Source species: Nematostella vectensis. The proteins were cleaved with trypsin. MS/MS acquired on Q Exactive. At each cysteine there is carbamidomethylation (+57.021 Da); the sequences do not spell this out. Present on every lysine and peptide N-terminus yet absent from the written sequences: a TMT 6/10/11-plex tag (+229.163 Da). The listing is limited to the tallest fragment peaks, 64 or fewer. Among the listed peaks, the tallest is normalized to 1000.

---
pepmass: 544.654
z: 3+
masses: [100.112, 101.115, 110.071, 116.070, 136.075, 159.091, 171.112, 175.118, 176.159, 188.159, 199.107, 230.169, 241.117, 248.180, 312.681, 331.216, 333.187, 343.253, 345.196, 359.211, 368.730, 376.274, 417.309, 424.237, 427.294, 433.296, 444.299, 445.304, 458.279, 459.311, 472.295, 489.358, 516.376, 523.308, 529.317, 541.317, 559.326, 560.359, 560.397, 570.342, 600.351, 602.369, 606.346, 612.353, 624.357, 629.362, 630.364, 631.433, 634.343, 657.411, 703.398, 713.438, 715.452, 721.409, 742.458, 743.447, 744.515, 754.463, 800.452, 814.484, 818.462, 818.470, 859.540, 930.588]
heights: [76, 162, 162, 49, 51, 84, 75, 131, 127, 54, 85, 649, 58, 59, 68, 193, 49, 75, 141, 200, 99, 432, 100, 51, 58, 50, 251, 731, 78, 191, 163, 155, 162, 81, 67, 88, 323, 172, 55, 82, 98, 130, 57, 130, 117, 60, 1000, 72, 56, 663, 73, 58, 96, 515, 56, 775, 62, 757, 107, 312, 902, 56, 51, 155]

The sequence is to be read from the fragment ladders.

Precursor m/z 544.654 at 3+ works out to 1630.940 Da neutral mass.

y ions: C-terminus first, starting mass water plus a proton (19.018):
y1 376.274: +357.256 = K(+229.16)
y2 523.308: +147.034 = M(+15.99)
y3 624.357: +101.049 = T
y4 721.409: +97.052 = P
y5 818.462: +97.053 = P
The whole peptide (MH+) lies 813.49 above the last y ion, matching a stretch of undetermined residues

Start at 1.007 (a proton) and follow the b series from the N-terminus:
b1 359.211: +358.204 = E with the terminal +229.16
b2 472.295: +113.084 = L/I
b3 559.326: +87.031 = S
b4 630.364: +71.038 = A
b5 743.447: +113.083 = L/I
b6 814.484: +71.037 = A

The match is EISALAPPTM[Oxidation]K (calculated mass 1630.937 Da). The steps do not tell L from I, so the letters chosen there are not shown by the ladders.

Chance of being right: 99%
Peak labels: 376.274 = y1 | 523.308 = y2 | 624.357 = y3 | 312.681 = y3++ | 721.409 = y4 | 818.462 = y5 | 359.211 = b1 | 472.295 = b2 | 559.326 = b3 | 630.364 = b4 | 743.447 = b5 | 814.484 = b6 | 459.311 = y2-CH4SO | 560.359 = y3-CH4SO | 606.346 = y3-H2O | 657.411 = y4-CH4SO | 703.398 = y4-H2O | 754.463 = y5-CH4SO | 800.452 = y5-H2O | 541.317 = b3-H2O | 612.353 = b4-H2O | 331.216 = a1 | 444.299 = a2 | 602.369 = a4 | 715.452 = a5 | 171.112 = internal PT-CO | 199.107 = internal PT | 230.169 = whole tag